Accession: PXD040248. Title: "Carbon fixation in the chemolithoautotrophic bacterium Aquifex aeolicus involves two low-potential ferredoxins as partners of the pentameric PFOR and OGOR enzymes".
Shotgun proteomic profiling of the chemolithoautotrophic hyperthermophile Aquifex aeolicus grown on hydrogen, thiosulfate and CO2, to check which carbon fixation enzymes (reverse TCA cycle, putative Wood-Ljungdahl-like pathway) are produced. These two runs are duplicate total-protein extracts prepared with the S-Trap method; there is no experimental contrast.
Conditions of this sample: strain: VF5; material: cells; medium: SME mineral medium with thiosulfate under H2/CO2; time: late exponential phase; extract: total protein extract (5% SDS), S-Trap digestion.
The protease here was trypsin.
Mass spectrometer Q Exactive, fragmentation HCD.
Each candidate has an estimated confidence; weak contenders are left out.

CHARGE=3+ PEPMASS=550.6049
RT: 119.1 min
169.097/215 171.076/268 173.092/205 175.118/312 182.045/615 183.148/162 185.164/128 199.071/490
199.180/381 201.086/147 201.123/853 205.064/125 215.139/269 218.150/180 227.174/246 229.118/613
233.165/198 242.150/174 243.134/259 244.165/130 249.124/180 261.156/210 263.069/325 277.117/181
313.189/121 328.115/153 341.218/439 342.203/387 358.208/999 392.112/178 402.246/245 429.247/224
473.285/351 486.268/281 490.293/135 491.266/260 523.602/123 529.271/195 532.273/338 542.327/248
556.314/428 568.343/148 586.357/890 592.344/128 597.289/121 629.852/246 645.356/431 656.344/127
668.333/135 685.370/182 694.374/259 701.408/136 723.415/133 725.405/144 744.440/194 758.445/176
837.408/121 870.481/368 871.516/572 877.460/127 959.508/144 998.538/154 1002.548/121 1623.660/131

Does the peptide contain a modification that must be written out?
The answer is yes: oxidation on M2.

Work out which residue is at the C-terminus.
Lysine [K].

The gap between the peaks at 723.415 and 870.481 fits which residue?
Gap: 147.066 | Match: phenylalanine (F) | Residue mass: 147.068

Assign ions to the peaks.
- 586.357: y6
- 201.123: y2-NH3
- 199.071: b2-CH4SO
- 556.314: y10^2+
- 870.481: y8
- 263.069: b2
- 491.266: y9-NH3^2+
- 694.374: y12^2+
- 629.852: y11^2+
- 529.271: precursor-CH4SO^3+
- 685.370: y12-H2O^2+
- 218.150: y2
- 392.112: b3
- 242.150: int(GLA)
- 998.538: y9
- 328.115: b3-CH4SO
- 568.343: y6-H2O
- 723.415: y7

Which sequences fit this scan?
DM[Oxidation]EFIQFHPTGLAK
Probability: 99%

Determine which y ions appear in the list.
y2, y6, y7, y8, y9, y10, y11 and y12.

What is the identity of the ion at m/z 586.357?
Ion: y6. m/z: 586.357. Corresponds to the last 6 residues (PTGLAK), charge 1+.

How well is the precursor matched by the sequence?
Computed m/z 550.6046, giving +0.6 ppm error.